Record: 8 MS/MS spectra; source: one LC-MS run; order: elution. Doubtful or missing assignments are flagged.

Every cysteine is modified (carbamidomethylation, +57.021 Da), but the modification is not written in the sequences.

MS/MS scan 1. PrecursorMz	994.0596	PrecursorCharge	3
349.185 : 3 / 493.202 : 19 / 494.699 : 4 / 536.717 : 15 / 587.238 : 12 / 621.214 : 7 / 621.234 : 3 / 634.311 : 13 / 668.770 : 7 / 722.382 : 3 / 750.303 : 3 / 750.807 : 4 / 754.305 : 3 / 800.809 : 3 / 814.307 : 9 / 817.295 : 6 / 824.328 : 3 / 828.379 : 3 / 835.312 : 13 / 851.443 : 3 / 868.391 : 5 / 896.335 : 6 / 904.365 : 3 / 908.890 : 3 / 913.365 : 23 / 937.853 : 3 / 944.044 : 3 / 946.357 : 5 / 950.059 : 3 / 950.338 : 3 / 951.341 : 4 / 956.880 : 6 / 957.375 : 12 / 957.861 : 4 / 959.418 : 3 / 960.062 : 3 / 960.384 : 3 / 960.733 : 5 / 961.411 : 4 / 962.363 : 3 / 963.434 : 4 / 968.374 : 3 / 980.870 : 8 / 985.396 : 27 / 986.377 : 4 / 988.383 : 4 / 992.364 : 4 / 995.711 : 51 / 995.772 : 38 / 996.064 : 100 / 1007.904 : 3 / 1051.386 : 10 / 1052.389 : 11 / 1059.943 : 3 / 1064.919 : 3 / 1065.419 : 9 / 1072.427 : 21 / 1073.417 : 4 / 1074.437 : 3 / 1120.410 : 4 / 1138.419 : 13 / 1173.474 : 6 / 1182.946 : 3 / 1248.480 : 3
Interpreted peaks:
y(3) +SSR: 349.19
y(6) +PTS: 634.31
y(9) +PS[+79.9663]S: 985.40
y(9)++: 493.20
y(10) +S: 1072.43
y(10)++: 536.72
y(11) +T: 1173.47
y(11)++: 587.24
y(12)++ +Y: 668.77
y(13)++ +Y: 750.30
b(6): 621.21
b(8) +DV: 835.31
b(9) +D: 950.34
b(10) +T: 1051.39
b(11) +S: 1138.42
y(9)-NH3: 968.37
b(8)-H2O: 817.30
b(11)-H2O: 1120.41
y(13)++ iso1: 750.81
b(9) iso1: 951.34
b(10) iso1: 1052.39
Peptide call: SGSMEEDVDTSP[+15.9949]GGDYYTSPS[+79.9663]SPTSSSR via the M+1 peak (confidence 0.90)
Modifications: oxidation on P12 and phosphorylation on S21
Chemical formula: C116H176N31O57PS
Theoretical neutral mass: 2978.1285 Da
Explained intensity: 35%

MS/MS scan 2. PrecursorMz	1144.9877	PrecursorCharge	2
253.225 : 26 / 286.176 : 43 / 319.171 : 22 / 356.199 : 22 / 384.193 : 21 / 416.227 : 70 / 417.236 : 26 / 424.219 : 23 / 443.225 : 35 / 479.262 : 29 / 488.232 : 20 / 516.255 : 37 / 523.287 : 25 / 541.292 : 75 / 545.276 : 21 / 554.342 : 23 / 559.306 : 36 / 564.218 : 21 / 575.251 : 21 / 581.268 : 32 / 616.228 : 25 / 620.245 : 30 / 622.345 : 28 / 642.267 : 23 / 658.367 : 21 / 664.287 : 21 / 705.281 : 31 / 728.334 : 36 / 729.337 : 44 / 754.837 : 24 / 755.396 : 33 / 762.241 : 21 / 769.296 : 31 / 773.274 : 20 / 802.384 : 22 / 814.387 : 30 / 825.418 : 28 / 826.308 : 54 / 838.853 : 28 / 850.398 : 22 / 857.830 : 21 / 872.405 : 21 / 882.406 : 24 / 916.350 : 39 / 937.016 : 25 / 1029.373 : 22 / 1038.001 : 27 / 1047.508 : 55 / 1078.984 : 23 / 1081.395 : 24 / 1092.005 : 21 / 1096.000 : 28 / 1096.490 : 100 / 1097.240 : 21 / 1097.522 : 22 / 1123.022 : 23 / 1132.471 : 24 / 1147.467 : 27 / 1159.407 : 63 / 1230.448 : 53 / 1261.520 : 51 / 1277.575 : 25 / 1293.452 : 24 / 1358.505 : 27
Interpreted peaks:
y(3) +GSR: 319.17
y(4) +P: 416.23
y(7) +GES[+79.9663]: 769.30
y(8) +G: 826.31
y(11) +SDM: 1159.41
y(12) +A: 1230.45
y(13) +Q: 1358.51
b(3) +VSV: 286.18
b(6) +VSS: 559.31
b(7) +V: 658.37
y(8)-H3PO4: 728.33
y(12)-H3PO4: 1132.47
b(6)-H2O: 541.29
b(8)-H2O: 755.40
p-H3PO4++: 1096.00
Peptide call: VSVVSSVDSAQASDMGGES[+79.9663]PGSR (confidence 0.90)
Modifications: phosphorylation on S19
Chemical formula: C87H146N27O41PS
Theoretical neutral mass: 2287.9628 Da
Explained intensity: 31%

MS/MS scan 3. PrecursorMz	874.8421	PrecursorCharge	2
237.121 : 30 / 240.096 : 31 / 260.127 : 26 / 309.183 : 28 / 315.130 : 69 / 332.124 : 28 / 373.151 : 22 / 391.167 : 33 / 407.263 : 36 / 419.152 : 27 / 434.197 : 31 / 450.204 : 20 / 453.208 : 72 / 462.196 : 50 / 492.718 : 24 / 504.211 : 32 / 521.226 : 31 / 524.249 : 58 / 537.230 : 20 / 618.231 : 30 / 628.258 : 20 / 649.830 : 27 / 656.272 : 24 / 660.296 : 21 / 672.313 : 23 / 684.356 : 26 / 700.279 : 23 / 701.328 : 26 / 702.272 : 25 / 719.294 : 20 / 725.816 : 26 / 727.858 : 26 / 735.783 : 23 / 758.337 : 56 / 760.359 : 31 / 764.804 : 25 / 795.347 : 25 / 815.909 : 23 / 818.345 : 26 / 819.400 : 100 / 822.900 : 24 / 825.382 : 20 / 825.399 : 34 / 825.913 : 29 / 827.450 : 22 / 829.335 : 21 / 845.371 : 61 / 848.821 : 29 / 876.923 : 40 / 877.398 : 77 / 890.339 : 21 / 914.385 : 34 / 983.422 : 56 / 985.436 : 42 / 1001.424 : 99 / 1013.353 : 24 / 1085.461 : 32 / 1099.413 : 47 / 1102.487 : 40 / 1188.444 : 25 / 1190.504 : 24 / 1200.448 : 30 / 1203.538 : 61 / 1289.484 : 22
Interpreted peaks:
y(3) +YDR: 453.21
y(4) +A: 524.25
y(6) +SF: 758.34
y(7) +S: 845.37
y(9) +SS[+79.9663]: 1099.41
y(10) +T: 1200.45
b(3) +AEN: 315.13
b(4) +F: 462.20
y(8)-H3PO4: 914.39
y(9)-H3PO4: 1001.42
y(10)-H3PO4: 1102.49
y(13)-H3PO4++: 725.82
b(7)-H2O: 719.29
Peptide call: AENFSTSS[+79.9663]SSFAYDR (confidence 0.85); or AENFSTS[+79.9663]SSSFAYDR (confidence 0.10)
Positional isomers that this scan does not fully resolve.
Modifications: phosphorylation on S8
Chemical formula: C71H102N19O31P
Theoretical neutral mass: 1747.6727 Da
Explained intensity: 30%

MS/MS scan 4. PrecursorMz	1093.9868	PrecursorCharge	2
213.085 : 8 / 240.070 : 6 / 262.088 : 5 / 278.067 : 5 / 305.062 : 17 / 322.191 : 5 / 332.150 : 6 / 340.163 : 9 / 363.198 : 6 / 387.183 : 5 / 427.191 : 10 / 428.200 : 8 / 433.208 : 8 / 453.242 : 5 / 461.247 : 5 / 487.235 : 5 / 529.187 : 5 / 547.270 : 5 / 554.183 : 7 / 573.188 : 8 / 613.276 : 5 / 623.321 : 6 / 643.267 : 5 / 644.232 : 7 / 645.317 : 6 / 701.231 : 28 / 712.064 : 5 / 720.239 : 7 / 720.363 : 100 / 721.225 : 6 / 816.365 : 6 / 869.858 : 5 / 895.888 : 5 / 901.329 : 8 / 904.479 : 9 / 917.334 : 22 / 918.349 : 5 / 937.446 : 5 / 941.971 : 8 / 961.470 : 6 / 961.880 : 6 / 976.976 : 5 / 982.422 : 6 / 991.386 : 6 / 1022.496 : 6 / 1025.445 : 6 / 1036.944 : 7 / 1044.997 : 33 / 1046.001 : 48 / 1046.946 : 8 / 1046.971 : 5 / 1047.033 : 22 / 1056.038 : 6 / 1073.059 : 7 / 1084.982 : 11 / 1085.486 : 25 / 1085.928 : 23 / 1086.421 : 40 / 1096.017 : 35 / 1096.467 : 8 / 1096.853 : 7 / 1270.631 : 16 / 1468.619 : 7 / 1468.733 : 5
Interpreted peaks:
y(3) +SPH: 340.16
y(4) +S: 427.19
y(6) +PV: 623.32
y(7) +P: 720.36
y(9) +AL: 904.48
y(13): 1270.63
y(15) +PT: 1468.73
y(19)++: 941.97
y(20)++ +S[+79.9663]: 1025.45
b(2) +HS[+79.9663]: 305.06
b(8): 917.33
b(6)-H2O: 701.23
p-H3PO4++: 1045.00
p-H2O++: 1084.98
p-NH3++: 1085.49
internal-PTSEPT: 613.28
Peptide call: HS[+79.9663]PTSEPTPPGDALPPVSSPH (confidence 0.90)
Modifications: phosphorylation on S2
Chemical formula: C92H140N25O35P
Theoretical neutral mass: 2185.9681 Da
Explained intensity: 42%

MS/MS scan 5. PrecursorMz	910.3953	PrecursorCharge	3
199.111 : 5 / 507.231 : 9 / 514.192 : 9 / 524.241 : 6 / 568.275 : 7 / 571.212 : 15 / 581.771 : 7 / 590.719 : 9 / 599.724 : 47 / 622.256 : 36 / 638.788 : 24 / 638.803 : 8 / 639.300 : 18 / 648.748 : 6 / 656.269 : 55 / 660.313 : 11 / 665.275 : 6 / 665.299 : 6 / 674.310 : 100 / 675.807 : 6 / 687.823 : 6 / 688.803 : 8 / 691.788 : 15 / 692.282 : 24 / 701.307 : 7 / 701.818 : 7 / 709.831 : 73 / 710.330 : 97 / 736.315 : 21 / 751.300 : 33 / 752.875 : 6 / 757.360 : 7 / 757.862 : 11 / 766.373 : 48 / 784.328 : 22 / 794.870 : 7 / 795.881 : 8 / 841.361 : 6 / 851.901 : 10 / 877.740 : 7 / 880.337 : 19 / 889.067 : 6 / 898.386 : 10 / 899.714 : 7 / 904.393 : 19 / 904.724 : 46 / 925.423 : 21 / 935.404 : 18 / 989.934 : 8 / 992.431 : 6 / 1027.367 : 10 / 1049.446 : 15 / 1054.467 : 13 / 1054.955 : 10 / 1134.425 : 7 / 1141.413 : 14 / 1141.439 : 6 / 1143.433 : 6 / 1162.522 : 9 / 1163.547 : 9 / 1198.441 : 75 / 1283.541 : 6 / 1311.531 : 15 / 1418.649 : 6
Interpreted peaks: no ion series assigned
Peptide call: no peptide assigned

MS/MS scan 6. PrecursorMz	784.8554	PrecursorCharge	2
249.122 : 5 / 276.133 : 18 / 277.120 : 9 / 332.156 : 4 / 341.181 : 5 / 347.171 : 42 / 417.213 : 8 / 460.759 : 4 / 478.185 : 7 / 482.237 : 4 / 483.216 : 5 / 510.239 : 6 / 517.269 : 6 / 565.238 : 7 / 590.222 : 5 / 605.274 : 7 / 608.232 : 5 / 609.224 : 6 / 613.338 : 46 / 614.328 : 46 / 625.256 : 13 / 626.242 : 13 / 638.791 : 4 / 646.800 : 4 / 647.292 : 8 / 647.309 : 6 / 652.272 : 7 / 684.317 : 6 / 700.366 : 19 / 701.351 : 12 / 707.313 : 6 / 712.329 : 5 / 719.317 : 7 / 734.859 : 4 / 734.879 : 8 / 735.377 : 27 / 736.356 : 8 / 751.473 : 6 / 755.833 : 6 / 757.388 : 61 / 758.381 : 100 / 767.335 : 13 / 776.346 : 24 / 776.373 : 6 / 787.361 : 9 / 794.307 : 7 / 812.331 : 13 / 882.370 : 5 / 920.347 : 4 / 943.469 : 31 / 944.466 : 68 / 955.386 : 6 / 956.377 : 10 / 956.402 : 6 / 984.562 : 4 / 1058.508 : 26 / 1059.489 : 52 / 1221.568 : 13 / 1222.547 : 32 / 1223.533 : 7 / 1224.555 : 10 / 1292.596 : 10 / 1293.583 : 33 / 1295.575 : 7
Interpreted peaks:
y(4): 517.27
y(5) +P: 614.33
y(6) +S: 701.35
y(7) +G: 758.38
y(8) +W: 944.47
y(9) +D: 1059.49
y(10) +Y: 1222.55
y(11) +A: 1293.58
y(11)++: 647.29
b(2) +FQ: 276.13
b(3) +A: 347.17
b(4) +Y: 510.24
b(5) +D: 625.26
b(8) +WGS: 955.39
y(11)-NH3++: 638.79
b(5)-NH3: 608.23
b(6)-NH3: 794.31
a(4): 482.24
p-NH3++: 776.35
internal-GSPV: 341.18
Peptide call: FQAYDWGSPVQN[+0.9840]R (confidence 0.60); or FQAYDWGSPVQ[+0.9840]NR (confidence 0.20)
Positional isomers that this scan does not fully resolve.

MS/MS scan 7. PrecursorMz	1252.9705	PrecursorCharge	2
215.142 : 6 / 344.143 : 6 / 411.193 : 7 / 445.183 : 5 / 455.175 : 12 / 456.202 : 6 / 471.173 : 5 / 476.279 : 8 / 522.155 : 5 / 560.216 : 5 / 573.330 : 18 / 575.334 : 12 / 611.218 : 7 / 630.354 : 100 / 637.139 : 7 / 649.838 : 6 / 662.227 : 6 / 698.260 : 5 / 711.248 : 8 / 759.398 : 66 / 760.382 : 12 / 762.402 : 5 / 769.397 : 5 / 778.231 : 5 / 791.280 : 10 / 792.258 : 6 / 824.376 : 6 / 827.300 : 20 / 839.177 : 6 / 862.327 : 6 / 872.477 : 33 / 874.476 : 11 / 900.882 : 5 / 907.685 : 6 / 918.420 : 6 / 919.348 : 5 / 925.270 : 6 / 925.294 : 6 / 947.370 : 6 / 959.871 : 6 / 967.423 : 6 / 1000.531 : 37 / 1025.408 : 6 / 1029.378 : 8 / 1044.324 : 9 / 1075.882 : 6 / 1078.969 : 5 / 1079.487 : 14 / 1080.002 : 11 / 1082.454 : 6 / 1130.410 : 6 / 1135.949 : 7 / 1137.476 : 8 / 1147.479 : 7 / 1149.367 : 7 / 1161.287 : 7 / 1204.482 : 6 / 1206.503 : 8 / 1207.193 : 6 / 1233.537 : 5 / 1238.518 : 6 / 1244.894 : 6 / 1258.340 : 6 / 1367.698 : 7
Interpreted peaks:
y(4): 476.28
y(5) +P: 573.33
y(6) +G: 630.35
y(7) +E: 759.40
y(8) +L: 872.48
y(9) +Q: 1000.53
b(5): 560.22
y(18)-H3PO4++: 1025.41
b(4)-H2O: 455.18
b(8)-H3PO4: 925.27
internal-LDD: 344.14
Peptide call: ELDDSS[+79.9663]S[+79.9663]ESS[+79.9663]DLQLEGPSTLR (confidence 0.30); or ELDDSS[+79.9663]S[+79.9663]ES[+79.9663]SDLQLEGPSTLR (confidence 0.15); or ELDDSS[+79.9663]SES[+79.9663]S[+79.9663]DLQLEGPSTLR (confidence 0.15); or ELDDSSS[+79.9663]ES[+79.9663]S[+79.9663]DLQLEGPSTLR (confidence 0.15)
Positional isomers that this scan does not fully resolve.

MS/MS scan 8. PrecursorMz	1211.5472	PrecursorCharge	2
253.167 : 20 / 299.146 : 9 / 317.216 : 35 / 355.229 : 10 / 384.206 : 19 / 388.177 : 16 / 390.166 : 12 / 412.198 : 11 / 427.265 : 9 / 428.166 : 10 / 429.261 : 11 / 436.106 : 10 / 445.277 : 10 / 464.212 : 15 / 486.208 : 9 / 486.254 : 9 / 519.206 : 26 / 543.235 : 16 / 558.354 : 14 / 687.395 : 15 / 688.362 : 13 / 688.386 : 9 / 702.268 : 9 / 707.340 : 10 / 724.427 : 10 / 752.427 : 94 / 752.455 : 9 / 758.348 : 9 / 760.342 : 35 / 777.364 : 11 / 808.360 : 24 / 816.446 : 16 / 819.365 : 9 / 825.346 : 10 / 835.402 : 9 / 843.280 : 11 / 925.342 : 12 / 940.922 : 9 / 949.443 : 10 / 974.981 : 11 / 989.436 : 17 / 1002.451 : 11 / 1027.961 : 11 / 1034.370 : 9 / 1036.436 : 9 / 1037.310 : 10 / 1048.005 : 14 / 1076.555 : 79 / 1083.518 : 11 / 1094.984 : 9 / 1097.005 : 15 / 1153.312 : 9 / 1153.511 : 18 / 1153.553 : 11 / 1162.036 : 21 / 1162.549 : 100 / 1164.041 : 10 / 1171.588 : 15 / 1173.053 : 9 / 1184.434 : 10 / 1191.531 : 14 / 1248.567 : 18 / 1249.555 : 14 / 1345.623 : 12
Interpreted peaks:
y(3) +GLK: 317.22
y(4) +Q: 445.28
y(5) +L: 558.35
y(6) +E: 687.40
y(7) +E: 816.45
y(9) +PY: 1076.56
y(18)++: 1097.01
b(5): 464.21
b(17)++: 989.44
y(4)-H2O: 427.27
y(18)-H3PO4++: 1048.01
y(19)-H3PO4++: 1083.52
b(12)-H3PO4: 1248.57
b(13)-H3PO4: 1345.62
b(15)-H3PO4++: 819.37
p-H3PO4++: 1162.55
internal-PYE: 390.17
internal-PYEE: 519.21
internal-PYEELQ: 760.34
Peptide call: SAAFSESEKDT[+79.9663]LPYEELQGLK (confidence 0.50); or SAAFSES[+79.9663]EKDTLPYEELQGLK (confidence 0.40)
Positional isomers that this scan does not fully resolve.

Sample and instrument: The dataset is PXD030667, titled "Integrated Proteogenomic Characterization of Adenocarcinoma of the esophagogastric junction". The sample is from Homo sapiens. Protease for the digest: trypsin. Which instrument? autoflex.